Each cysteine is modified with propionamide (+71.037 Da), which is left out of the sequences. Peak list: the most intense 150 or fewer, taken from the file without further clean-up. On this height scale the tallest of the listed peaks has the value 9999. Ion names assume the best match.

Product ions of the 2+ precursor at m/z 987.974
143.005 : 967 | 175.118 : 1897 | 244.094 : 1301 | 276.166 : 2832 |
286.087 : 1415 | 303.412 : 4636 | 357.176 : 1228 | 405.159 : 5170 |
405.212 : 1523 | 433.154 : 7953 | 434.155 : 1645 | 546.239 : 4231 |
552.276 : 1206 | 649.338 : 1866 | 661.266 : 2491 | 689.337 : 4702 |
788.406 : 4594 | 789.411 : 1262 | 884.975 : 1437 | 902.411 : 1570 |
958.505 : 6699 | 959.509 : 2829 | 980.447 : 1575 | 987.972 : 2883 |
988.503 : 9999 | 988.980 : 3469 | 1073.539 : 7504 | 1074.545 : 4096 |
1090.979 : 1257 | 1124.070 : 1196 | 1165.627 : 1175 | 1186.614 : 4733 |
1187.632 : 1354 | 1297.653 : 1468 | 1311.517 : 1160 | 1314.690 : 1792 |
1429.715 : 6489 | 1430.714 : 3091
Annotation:
y(1): 175.118
y(2): 276.166
y(3): 405.212
y(4): 552.276
y(5): 689.337
y(6): 788.406
y(8): 958.505
y(9): 1073.539
y(10): 1186.614
y(11): 1314.690
y(12): 1429.715
b(3): 286.087
b(4): 433.154
b(5): 546.239
b(6): 661.266
b(8): 902.411
y(11)-NH3: 1297.653
y(11)-NH3^2: 649.338
a(4): 405.159
parent^2: 987.972
internal DQ: 244.094
internal IDQ: 357.176
b(4) M+1: 434.155
y(6) M+1: 789.411
y(8) M+1: 959.509
y(9) M+1: 1074.545
y(12) M+1: 1430.714
Putative peptide: MN(-nh3)GFIDQIDGIVHFETR
Estimated probability: 0.70
Also possible: anything else (confidence 0.30)

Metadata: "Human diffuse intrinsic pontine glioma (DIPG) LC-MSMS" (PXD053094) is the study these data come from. Species of origin: Homo sapiens. Experimental condition: material: anti-Flag immunoprecipitate from whole-cell lysate; extract: Flag affinity pull-down, SDS-PAGE gel bands. The digestion used trypsin. Instrument = Q Exactive HF; fragmentation = HCD.